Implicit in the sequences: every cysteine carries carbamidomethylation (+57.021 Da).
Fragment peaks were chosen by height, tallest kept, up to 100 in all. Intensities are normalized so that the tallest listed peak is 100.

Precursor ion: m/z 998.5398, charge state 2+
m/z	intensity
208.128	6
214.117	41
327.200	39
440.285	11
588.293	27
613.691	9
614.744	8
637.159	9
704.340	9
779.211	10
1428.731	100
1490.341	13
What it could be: {"VNIIQPSNTTINLPETNK": "probable"}
PTMs: none; Formula: C86H146N24O30; Theoretical neutral mass: 1995.0637 Da; Share of listed intensity explained: 77%; Bond coverage: 5 of 17; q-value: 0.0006; Observed mass: 1995.065 Da; Order taken from the database: V1-N2, P6-L13, P14-K18
Annotated peaks:
214.117	b_2
327.200	b_3
440.285	b_4
588.293	y_5
1428.731	y_13

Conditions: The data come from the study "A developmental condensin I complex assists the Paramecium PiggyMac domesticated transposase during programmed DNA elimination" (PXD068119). Organism(s): Paramecium tetraurelia. Digestion protease: trypsin. Data acquired on timsTOF Pro 2.